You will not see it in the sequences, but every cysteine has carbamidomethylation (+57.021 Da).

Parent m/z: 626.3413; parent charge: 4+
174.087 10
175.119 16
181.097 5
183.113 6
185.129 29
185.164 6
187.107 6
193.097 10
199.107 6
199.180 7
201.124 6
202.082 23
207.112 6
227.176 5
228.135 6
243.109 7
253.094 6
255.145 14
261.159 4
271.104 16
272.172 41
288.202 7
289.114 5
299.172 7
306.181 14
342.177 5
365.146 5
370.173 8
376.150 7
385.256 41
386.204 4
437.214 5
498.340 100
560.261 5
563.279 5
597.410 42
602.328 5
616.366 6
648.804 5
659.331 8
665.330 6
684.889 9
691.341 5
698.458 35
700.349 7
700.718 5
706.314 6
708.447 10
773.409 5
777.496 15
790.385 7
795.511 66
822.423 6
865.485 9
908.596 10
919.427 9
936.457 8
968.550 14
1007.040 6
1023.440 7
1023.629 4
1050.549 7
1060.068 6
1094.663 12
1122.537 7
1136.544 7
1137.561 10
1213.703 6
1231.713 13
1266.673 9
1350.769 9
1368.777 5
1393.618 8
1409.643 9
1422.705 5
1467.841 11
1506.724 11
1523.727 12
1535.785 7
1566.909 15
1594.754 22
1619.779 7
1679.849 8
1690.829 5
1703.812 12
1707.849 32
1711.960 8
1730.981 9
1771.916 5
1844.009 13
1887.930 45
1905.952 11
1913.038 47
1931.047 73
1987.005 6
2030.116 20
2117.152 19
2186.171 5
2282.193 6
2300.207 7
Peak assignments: 175.12 y1, 272.17 y2, 385.26 y3, 498.34 y4, 597.41 y5, 698.46 y6, 795.51 y7, 908.60 y8, 1023.63 y9, 1094.66 y10, 1231.71 y11, 616.37 y11²⁺, 1368.78 y12, 684.89 y12²⁺, 1467.84 y13, 1566.91 y14, 865.49 y15²⁺, 1844.01 y16, 1931.05 y17, 2030.12 y18, 2117.15 y19, 773.41 y21³⁺, 185.13 b2, 299.17 b3, 386.20 b4, 659.33 b7, 936.46 b9, 1594.75 b15, 1707.85 b16, 1905.95 b18, 255.15 y2-NH3, 777.50 y7-H2O, 1213.70 y11-H2O, 1350.77 y12-H2O, 1711.96 y15-H2O, 1913.04 y17-H2O, 1007.04 y18-NH3²⁺, 2186.17 y20-H2O, 2300.21 y21-H2O, 919.43 b9-NH3, 1690.83 b16-NH3, 1887.93 b18-H2O, 1987.01 b19-H2O, 1050.55 b20-H2O²⁺, 1679.85 a16, 174.09 int NS-CO, 181.10 int PT-H2O, 183.11 int TV-H2O, 187.11 int SV, 199.11 int PT, 199.18 int II-CO, 201.12 int TV, 202.08 int NS, 227.18 int II, 228.14 int LN, 271.10 int NSS-H2O, 289.11 int NSS, 365.15 int SNY, 437.21 int HADL
Top candidate: ALNSSVSNYVVHHADLPTVIIPR - confident
Calculated mass: 2501.3391 Da; Mass error: -1.2 ppm; Matched intensity: 77%; Backbone bonds with an ion: 21 of 22; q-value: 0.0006; Source protein: UspA domain-containing protein (NEMVEDRAFT_v1g237410, A7SPH1); Location: 124-146; Residues whose order the peaks leave open: A1-L2

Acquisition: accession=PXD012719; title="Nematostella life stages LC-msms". Taxon: Nematostella vectensis. The protease here was trypsin. What were the spectra measured on? Q Exactive. Charge deconvolution was applied to those fragments whose charge was readable.